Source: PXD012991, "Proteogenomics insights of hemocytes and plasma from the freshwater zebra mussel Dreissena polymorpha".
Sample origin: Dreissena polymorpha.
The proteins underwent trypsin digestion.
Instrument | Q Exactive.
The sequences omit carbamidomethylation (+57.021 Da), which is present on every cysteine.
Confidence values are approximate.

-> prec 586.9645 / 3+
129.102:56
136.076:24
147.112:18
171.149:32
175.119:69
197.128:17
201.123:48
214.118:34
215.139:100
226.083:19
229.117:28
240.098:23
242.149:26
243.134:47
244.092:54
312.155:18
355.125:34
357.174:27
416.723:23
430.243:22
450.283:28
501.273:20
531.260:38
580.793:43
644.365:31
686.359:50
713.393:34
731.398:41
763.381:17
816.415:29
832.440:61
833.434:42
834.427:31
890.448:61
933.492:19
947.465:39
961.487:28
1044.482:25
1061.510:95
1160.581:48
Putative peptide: LEQDIVNDTSGHFKR
Posterior probability: 99%
Modifications: none | Chemical formula: C75H119N23O26 | Calculated monoisotopic mass: 1757.8697 Da | Mass error: +1.1 ppm | Share of listed intensity explained: 59% | Backbone bonds with an ion: 9 of 14 | Protein match: Annexin (DPMN_025094, A0A9D4LQG7) | Measured neutral mass: 1757.872 Da | Residues the ladder does not order: L1-E2, Q3-I5, G11-H12, F13-K14
Assignments:
129.102:56 n/a
136.076:24 n/a
147.112:18 n/a
171.149:32 n/a
175.119:69 y1+
197.128:17 n/a
201.123:48 int DI-CO
214.118:34 int VN
215.139:100 a2+
226.083:19 n/a
229.117:28 int DI
240.098:23 n/a
242.149:26 n/a
243.134:47 b2+
244.092:54 int QD
312.155:18 n/a
355.125:34 n/a
357.174:27 int QDI
416.723:23 y7++
430.243:22 n/a
450.283:28 y3+
501.273:20 n/a
531.260:38 y9++
580.793:43 y10++
644.365:31 y5+
686.359:50 n/a
713.393:34 n/a
731.398:41 y6+
763.381:17 n/a
816.415:29 n/a
832.440:61 y7+
833.434:42 n/a
834.427:31 n/a
890.448:61 n/a
933.492:19 n/a
947.465:39 y8+
961.487:28 n/a
1044.482:25 y9-NH3+
1061.510:95 y9+
1160.581:48 y10+